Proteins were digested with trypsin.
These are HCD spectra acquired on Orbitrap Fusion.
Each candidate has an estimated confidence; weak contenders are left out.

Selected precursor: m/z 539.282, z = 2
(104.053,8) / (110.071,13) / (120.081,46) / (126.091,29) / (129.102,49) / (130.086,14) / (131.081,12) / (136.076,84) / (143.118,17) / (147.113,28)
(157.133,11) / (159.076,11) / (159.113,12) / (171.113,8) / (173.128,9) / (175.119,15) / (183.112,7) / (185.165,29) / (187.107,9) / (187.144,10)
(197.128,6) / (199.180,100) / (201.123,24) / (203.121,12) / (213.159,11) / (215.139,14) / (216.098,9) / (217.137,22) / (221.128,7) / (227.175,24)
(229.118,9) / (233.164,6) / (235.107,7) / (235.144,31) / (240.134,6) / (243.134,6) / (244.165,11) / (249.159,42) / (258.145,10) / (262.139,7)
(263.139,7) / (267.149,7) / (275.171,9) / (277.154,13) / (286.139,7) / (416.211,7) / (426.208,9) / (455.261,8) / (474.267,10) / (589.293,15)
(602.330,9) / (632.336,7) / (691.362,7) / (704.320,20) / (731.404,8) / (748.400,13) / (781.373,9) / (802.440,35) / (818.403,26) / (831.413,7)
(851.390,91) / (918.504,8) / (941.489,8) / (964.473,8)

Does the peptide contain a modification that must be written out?
No, there is none to report.

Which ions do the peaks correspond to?
147.113 [y1], 275.171 [y2], 474.267 [y4], 589.293 [y5], 704.320 [y6], 851.390 [y7], 964.473 [y8], 227.175 [b2], 129.102 [y1-H2O], 130.086 [y1-NH3], 258.145 [y2-NH3], 199.180 [a2], 120.081 [imm F]

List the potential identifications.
{"LIFDDAQQK": "99%"}

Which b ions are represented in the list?
b2.

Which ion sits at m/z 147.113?
That's y1 at m/z 147.113, in other words the last residue (K), charge 1+.

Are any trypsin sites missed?
The peptide contains none.

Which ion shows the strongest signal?
Identity of m/z 199.180: a2 - the first 2 residues (LI), charge 1+, minus CO.